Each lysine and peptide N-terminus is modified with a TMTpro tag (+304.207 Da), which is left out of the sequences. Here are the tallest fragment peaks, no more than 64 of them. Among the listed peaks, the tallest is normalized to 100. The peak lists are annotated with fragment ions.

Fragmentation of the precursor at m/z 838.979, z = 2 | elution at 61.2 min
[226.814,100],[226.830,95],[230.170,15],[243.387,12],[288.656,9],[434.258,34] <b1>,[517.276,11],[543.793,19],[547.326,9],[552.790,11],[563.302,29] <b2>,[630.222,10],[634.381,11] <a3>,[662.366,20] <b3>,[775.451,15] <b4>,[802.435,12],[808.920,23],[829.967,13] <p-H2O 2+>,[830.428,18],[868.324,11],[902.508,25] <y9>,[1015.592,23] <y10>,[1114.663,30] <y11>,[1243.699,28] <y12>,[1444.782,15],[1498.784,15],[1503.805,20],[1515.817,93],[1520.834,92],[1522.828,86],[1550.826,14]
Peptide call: EEVLGNSAVIVSR, probability 90%
PTMs: only the fixed ones | Formula: C66[13C]7H126N18[15N]2O24 | Theoretical neutral mass: 1675.9429 Da | Cleavages seen: 4 of 12 | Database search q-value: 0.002 | Source protein: Uncharacterized protein (Bd0192, Q6MRA0) | Protein positions: 143-155 | Taxon: Bdellovibrio bacteriovorus | Observed mass: 1675.943 Da

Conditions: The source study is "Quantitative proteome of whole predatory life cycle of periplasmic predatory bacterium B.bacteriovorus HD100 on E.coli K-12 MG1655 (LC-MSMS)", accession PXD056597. The specimen is from Bdellovibrio bacteriovorus HD100. The protease used was trypsin. Instrument used: Orbitrap Fusion Lumos.